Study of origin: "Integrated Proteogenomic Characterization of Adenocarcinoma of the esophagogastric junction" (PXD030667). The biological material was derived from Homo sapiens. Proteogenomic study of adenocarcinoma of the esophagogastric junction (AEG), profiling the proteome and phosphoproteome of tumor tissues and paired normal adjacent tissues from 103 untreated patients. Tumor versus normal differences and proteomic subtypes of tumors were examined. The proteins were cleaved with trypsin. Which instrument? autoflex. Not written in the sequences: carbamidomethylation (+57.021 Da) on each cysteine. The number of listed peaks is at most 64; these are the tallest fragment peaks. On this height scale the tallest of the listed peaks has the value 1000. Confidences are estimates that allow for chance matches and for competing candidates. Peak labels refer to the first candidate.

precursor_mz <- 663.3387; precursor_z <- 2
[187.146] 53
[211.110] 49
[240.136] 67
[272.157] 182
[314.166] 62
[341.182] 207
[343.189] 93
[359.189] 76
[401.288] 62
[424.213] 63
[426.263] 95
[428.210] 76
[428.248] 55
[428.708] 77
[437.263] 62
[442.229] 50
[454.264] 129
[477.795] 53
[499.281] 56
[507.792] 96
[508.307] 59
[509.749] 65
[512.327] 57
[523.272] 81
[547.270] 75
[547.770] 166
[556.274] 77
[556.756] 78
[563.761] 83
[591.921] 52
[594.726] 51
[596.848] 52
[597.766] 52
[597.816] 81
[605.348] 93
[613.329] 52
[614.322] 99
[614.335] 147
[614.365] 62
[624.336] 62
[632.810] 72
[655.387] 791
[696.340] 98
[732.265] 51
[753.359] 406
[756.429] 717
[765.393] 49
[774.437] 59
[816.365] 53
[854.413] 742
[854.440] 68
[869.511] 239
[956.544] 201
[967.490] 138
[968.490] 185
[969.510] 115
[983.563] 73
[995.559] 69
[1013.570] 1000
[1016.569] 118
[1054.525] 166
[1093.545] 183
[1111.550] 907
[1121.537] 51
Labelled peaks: 187.146 a2, 272.157 b3, 341.182 b4-H2O, 359.189 b4, 401.288 y3, 454.264 b5-H2O, 547.270 y10-H2O^2, 547.770 y10-NH3^2, 556.274 y10^2, 655.387 y6-H3PO4, 696.340 y5, 753.359 y6, 756.429 y7-H3PO4, 854.413 y7, 869.511 y8-H3PO4, 956.544 y9-H3PO4, 967.490 y8, 1013.570 y10-H3PO4, 1054.525 y9, 1093.545 y10-H2O, 1111.550 y10
Best match: TLGSLTGS(+79.97)QLLR
Assignment confidence: 99%
PTMs: phosphorylation on S8
Molecular formula: C53H97N16O21P
Calculated monoisotopic mass: 1324.6752 Da
Error: -9.3 ppm
Matched intensity: 68%
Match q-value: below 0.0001
Protein match: Epidermal growth factor receptor kinase substrate 8-like protein 3 (EPS8L3, Q8TE67)
Precursor neutral mass: 1324.663 Da
Residues the ladder does not order: T1-L2, S8-Q9, L10-R12